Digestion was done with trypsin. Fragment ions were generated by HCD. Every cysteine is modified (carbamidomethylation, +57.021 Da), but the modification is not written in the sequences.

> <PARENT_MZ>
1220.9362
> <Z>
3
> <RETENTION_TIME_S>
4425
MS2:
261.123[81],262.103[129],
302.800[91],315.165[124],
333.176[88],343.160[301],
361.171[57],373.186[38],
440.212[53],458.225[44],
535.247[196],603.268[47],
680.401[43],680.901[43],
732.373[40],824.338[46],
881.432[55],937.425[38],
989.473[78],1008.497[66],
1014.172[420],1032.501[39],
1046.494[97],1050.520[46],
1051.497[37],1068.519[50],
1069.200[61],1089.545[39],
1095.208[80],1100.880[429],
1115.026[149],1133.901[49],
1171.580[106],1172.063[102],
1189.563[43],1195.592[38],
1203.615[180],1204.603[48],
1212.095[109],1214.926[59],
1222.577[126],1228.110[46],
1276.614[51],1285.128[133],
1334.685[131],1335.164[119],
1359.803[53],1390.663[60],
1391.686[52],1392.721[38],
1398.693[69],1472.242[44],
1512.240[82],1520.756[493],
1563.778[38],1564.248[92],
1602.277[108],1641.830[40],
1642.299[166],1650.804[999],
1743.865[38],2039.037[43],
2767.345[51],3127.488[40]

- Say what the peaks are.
  535.247 y5+, 824.338 y8+ +SSD, 937.425 y9+ +L, 1050.520 y10+ +L, 881.432 y16++, 989.473 y18++ +SE, 1046.494 y19++ +N, 1115.026 y20++ +H, 1171.580 y21++ +L, 1228.110 y22++ +L, 1285.128 y23++ +N, 1334.685 y24++ +V, 1398.693 y25++ +Q, 1472.242 y26++ +F, 1520.756 y27++ +P, 1602.277 y28++ +Y, 1650.804 y29++ +P, 1133.901 y30+++ +V, 262.103 b3+ +SSS, 361.171 b4+ +V, 458.225 b5+ +P, 1563.778 b28++, 1743.865 b32++, 1032.501 y10-H2O+, 1276.614 y23-NH3++, 1512.240 y27-NH3++, 1641.830 y29-H2O++, 1642.299 y29-NH3++, 343.160 b4-H2O+, 440.212 b5-H2O+, 603.268 b6-H2O+, 1189.563 b11-NH3+, 333.176 a4+, 1214.926 precursor-H2O+++, 261.123 int PY, 373.186 int PFQ, 732.373 int PYPFQV

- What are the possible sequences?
  SSSVPYPFQVNLLHNSEGRQEQILLSSDSASDR (almost certain, 99%)